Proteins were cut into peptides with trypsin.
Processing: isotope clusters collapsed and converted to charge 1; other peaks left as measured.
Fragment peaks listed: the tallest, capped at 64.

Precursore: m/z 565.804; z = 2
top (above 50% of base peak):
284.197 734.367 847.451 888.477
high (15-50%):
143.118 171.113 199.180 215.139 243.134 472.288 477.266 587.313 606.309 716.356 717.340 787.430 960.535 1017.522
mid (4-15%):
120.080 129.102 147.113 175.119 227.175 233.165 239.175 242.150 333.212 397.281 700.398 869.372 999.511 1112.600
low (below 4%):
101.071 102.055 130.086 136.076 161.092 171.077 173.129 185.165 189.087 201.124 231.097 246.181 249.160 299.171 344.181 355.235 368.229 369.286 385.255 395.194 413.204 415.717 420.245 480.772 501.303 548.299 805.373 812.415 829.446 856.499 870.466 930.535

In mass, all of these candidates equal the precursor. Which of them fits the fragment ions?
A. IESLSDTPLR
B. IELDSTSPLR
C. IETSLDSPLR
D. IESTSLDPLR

C, i.e. IETSLDSPLR. Matched b and y ions per candidate: 5 for A, 6 for B, 10 for C and 6 for D.

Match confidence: high
Fragment annotation:
y8: 888.477
a2: 215.139
b2: 243.134
y7: 787.430
y5: 587.313
y4: 472.288
y9: 1017.522
y6: 700.398
y9-H2O: 999.511
y1: 175.119
b3: 344.181
imm E: 102.055
y3: 385.255
y3-NH3: 368.229
b4-H2O: 413.204
y8-H2O: 870.466